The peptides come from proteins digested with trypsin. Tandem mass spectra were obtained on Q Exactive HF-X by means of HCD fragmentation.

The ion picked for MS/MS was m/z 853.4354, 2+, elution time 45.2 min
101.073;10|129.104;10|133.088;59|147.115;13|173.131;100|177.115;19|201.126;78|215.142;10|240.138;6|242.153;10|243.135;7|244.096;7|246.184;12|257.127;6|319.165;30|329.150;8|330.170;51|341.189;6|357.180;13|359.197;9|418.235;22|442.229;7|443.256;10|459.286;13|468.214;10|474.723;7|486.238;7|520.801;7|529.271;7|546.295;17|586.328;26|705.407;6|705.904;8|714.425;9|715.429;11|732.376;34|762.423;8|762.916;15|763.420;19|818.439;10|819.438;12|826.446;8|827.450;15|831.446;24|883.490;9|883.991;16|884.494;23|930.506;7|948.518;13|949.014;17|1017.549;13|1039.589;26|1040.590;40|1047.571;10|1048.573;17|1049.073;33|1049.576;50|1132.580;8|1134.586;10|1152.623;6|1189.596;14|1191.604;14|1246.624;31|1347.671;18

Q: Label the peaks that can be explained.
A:
- immonium Q, 101.07
- y1-H2O, 129.10
- y1, 147.12
- a2, 173.13
- b2, 201.13
- b3-H2O, 240.14
- y3, 319.17
- b4-H2O, 341.19
- b4, 359.20
- y4, 418.24
- y5-NH3, 529.27
- y5, 546.30
- y6, 732.38
- y7, 831.45
- y9, 1017.55
- y10, 1132.58
- y11, 1189.60
- y12, 1246.62
- y13, 1347.67

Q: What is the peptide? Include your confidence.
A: ISGTTGGDSVVWQVGDK (0.99)

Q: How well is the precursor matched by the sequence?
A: The mass error is +14.3 ppm, as the calculated m/z is 853.4232.

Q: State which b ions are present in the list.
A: b2 and b4.